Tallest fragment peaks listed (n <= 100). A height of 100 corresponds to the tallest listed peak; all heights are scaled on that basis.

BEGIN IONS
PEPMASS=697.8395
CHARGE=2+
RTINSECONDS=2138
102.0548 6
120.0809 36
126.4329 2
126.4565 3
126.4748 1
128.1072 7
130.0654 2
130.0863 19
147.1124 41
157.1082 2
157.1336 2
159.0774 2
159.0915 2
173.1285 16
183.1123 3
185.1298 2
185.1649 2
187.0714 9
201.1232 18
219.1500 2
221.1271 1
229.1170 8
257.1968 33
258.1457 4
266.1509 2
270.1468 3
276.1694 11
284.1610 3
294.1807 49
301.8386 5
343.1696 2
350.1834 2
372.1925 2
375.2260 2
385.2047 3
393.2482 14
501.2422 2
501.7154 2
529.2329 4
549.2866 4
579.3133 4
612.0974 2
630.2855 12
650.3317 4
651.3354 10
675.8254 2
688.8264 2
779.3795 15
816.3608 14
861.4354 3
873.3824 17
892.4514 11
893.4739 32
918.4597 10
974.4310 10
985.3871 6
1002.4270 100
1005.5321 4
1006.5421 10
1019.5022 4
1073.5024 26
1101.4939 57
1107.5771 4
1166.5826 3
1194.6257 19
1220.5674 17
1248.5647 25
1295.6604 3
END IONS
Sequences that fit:
* RGEGETWGEVFK (prob. 99%)
Mods: none
Chemical formula: C62H91N17O20
Calculated monoisotopic mass: 1393.6626 Da
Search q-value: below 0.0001
Neutral mass: 1393.664 Da
Order not fixed by the main ion series: R1-E3, G4-E5
Peaks accounted for:
ion	m/z
b9	1002.4270
b10	1101.4939
y2	294.1807
y1	147.1124
F immonium	120.0809
a10	1073.5024
b11	1248.5647
y1-NH3	130.0863
y11-H2O	1220.5674
b8	873.3824
b7	816.3608
y3	393.2482
b6	630.2855
y2-H2O	276.1694
a9	974.4310
internal GE	187.0714
internal EV	229.1170
E immonium	102.0548
y5	579.3133
b5	529.2329
W immonium	159.0915
b3	343.1696
b9++	501.7154
prec-H2O++	688.8264
a5	501.2422
internal GE-CO	159.0774
Apparently also in the isolation window: VTSTLLETSSVEK, 2+, precursor 697.37. Ions: b2 201.1232, y3 375.2260, y5 549.2866, y6 650.3317, y7 779.3795

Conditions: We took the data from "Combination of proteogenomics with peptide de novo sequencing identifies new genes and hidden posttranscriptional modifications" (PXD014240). Origin (species): Sordaria macrospora. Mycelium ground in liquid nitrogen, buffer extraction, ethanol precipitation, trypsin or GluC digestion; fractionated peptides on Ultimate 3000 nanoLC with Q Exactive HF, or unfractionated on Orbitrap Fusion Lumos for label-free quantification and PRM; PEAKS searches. Conditions of this sample: strain: R19027 (wild type); genotype: wild type; genome: PRJNA391581; material: mycelium; time: 7 days; medium: BMM liquid medium; method: trypsin digestion, pH 8. The digestion used trypsin.